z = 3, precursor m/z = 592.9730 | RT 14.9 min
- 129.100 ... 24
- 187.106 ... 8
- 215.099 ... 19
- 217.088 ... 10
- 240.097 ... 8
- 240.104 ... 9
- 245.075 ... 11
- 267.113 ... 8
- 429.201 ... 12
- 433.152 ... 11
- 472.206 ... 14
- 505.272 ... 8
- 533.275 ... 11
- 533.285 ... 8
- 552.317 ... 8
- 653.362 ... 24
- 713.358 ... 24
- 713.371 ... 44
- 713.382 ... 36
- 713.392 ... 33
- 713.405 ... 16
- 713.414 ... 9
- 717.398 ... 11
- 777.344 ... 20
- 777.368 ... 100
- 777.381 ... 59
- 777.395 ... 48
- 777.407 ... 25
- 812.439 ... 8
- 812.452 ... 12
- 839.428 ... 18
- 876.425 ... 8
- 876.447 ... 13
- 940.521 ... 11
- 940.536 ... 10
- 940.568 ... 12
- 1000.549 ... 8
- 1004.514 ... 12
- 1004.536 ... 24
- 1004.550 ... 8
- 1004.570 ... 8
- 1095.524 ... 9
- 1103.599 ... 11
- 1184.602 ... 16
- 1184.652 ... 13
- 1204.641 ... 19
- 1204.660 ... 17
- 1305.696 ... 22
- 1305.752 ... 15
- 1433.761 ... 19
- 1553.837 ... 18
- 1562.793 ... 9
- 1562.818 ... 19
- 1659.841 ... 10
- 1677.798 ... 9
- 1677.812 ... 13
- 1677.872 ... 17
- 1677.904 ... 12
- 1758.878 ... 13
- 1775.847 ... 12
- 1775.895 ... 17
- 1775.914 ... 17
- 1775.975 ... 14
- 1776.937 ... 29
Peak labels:
- y(4), 533.285
- y(6), 777.381
- y(7), 876.447
- y(8), 1004.536
- y(9), 1103.599
- y(9) 2+, 552.317
- y(10), 1204.660
- y(11), 1305.696
- y(11) 2+, 653.362
- y(12), 1433.761
- y(12) 2+, 717.398
- y(13), 1562.793
- y(14), 1677.812
- y(14) 2+, 839.428
- b(2), 215.099
- b(4), 472.206
- b(9), 1000.549
- y(6)-CH4SO, 713.382
- y(7)-CH4SO, 812.452
- y(8)-CH4SO, 940.536
- y(14)-H2O, 1659.841
- a(2), 187.106
First choice: VDEQTTVKVPM(+15.99)MNRL
Conf.: 90%
Alternative assignments: VDEQTTVKVPMM(+15.99)NRL (5%)
Elemental formula: C74H129N21O25S2
Monoisotopic mass: 1775.8910 Da
Precursor mass error: +3.5 ppm
Bond coverage: 10 of 14
Protein's organism: Bos taurus
Neutral mass: 1775.897 Da
Order not shown by the fragments: P10-M11, M12-L15

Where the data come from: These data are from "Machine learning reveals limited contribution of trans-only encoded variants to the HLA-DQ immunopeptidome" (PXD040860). Source species: Homo sapiens. Recorded for this sample: run type: fraction series; strain: IHW09060; material: HLA-homozygous B lymphoblastoid cells; medium: RPMI with 15% fetal bovine serum and sodium pyruvate; extract: HLA-DQ-bound peptides (SPVL3 antibody affinity eluate); fraction: RP-HPLC fraction 21. Which protease was used? None; the peptides were measured undigested. Instrument used: TripleTOF 5600.